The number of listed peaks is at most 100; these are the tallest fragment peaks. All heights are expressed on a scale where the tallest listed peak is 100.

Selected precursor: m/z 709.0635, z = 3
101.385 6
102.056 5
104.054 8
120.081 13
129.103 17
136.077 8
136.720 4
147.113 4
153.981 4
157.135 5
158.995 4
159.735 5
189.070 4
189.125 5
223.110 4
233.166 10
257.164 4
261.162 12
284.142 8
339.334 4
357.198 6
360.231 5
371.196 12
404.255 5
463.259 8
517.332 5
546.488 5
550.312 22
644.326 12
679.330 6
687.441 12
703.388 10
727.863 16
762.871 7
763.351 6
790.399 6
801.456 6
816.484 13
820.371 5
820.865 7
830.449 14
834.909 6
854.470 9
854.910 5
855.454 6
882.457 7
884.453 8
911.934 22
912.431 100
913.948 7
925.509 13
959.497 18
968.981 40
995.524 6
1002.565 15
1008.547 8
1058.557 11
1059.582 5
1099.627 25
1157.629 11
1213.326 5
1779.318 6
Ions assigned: 102.06 (immonium E), 104.05 (immonium M), 129.10 (y1-H2O), 147.11 (y1), 189.07 (b2), 357.20 (internal MKP), 371.20 (b7 2+), 404.26 (y4), 463.26 (b9 2+), 517.33 (y5), 550.31 (y10 2+), 644.33 (b6), 687.44 (y7), 703.39 (p-NH3 3+), 816.48 (y8), 854.47 (b8), 925.51 (b9), 1002.57 (y9), 1008.55 (b10-H2O), 1099.63 (y10)
Likeliest peptide: MGMKPVPIATPWEGLISGLK (99%)
PTMs: none; Formula: C98H161N23O25S2; Monoisotopic mass: 2124.1475 Da; Bonds covered: 12 of 19; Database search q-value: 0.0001; Measured neutral mass: 2124.169 Da

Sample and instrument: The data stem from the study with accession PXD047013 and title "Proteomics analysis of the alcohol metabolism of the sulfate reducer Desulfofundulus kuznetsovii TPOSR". The specimen is from Desulfofundulus sp. TPOSR. Experimental condition: strain: TPOSR (DSM 110707); genome: GCF_011393055.1; material: cells; treatment: lactate (20 mM) as electron donor; time: mid-exponential phase. Proteins were digested with trypsin. Instrument and fragmentation method: Orbitrap Exploris 480, HCD.